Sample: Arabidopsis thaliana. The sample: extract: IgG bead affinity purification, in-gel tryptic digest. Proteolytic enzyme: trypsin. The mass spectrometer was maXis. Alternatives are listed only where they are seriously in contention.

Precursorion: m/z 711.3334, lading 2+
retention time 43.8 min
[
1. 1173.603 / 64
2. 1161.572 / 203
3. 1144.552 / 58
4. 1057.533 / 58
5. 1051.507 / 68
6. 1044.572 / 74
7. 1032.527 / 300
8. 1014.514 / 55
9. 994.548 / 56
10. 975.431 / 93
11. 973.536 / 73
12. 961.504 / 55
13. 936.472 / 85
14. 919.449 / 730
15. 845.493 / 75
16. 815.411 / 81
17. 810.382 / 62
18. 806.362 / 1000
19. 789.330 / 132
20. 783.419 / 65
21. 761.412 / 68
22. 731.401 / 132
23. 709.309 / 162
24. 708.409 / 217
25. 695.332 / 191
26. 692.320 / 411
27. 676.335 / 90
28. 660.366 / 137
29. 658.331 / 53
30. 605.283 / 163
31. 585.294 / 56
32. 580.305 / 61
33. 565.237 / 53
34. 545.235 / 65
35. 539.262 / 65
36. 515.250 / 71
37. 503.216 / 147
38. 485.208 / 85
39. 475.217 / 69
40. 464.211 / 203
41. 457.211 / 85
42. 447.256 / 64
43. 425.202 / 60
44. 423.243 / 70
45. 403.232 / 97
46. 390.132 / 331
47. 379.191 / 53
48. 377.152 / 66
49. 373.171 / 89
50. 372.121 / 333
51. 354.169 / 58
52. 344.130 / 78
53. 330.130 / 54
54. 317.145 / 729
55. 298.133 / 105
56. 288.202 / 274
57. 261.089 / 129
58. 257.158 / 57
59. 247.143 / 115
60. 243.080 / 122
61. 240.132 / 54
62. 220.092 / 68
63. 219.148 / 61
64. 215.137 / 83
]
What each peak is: y2 +IR at 288.202 | y3 +D at 403.232 | y5 +SD at 605.283 | y6 +S at 692.320 | y7 +N at 806.362 | y8 +L at 919.449 | y9 +L at 1032.527 | y10 +E at 1161.572 | b2 +EM at 261.089 | b3 +E at 390.132 | b4 +L at 503.216 | y7-NH3 at 789.330 | y9-H2O at 1014.514 | y10-NH3 at 1144.552 | b2-H2O at 243.080 | b3-H2O at 372.121 | b4-H2O at 485.208 | a4 at 475.217
Match: EMELLNSSDDIR - very high
PTMs: none; Elemental formula: C57H96N16O24S; Calculated monoisotopic mass: 1420.6504 Da; Bonds covered: 8 of 11; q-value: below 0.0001; Measured neutral mass: 1420.652 Da; Stretches of unproven order: E1-M2, S8-D9, I11-R12